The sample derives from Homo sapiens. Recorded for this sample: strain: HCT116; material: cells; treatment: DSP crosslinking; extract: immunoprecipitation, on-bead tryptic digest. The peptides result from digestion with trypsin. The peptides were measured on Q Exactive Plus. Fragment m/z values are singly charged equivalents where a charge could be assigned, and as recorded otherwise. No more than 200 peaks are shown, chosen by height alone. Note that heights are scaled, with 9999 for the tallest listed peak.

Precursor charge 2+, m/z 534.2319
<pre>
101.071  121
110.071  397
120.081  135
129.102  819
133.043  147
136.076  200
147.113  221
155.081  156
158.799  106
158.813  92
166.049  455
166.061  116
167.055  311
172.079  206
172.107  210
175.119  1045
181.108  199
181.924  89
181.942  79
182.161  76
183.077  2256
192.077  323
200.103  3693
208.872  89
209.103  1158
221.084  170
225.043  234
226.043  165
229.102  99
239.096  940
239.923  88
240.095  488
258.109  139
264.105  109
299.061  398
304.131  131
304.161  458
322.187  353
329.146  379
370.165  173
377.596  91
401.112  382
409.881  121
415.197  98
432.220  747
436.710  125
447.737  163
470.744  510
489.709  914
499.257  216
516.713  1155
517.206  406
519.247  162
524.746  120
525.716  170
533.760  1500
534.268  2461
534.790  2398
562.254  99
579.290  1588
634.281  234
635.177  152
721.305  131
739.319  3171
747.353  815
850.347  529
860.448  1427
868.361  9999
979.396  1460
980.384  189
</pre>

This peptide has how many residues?
The peptide is 8 residues long.

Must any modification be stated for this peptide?
Reportable modification: yes; carbamidomethylation on C4.

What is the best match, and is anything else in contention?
{"AQEC[Carbamidomethyl]FQER": "near certain"}

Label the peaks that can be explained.
* 175.119 = y(1) +R
* 304.161 = y(2) +E
* 432.220 = y(3) +Q
* 579.290 = y(4) +F
* 739.319 = y(5) +C[Carbamidomethyl]
* 370.165 = y(5)(2+)
* 868.361 = y(6) +E
* 200.103 = b(2) +AQ
* 329.146 = b(3) +E
* 415.197 = y(3)-NH3
* 721.305 = y(5)-H2O
* 850.347 = y(6)-H2O
* 979.396 = y(7)-NH3
* 489.709 = y(7)-H2O(2+)
* 183.077 = b(2)-NH3
* 172.107 = a(2)
* 525.716 = p-NH3(2+)
* 240.095 = int QE-H2O
* 258.109 = int QE
* 101.071 = imm(Q)
* 120.081 = imm(F)
* 133.043 = imm(C(cam))

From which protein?
Disintegrin and metalloproteinase domain-containing protein 17 (ADAM17, P78536), residues 466 to 473.

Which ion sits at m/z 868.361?
mz=868.361; ion=y(6); description=the last 6 residues (ECFQER), charge 1+

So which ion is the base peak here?
The ion observed at m/z 868.361 is y(6). It represents the last 6 residues (ECFQER), charge 1+.